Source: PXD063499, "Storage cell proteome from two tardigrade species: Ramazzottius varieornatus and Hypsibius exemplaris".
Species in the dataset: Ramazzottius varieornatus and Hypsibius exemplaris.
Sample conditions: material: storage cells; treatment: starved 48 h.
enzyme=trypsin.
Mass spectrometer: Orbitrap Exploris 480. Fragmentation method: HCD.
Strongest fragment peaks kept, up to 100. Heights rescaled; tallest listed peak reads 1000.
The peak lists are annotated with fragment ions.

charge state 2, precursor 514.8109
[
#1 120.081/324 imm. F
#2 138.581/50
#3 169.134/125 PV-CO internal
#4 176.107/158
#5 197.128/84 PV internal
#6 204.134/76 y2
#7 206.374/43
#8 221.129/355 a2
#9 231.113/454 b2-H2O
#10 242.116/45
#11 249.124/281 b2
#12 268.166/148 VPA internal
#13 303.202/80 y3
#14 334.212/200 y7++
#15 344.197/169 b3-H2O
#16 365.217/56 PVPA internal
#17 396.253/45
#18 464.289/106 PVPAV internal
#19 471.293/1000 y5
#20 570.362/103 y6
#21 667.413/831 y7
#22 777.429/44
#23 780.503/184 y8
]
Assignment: FTLPVPAVGK (confidence 0.99)
PTMs: none; Explained intensity: 92%; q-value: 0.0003; Protein: TEP1-F (RvY_13322, A0A1D1VMF5); Location: 116-125; Taxon: Ramazzottius varieornatus; Precursor neutral mass: 1027.607 Da; Order not shown by the fragments: F1-T2, P6-A7, G9-K10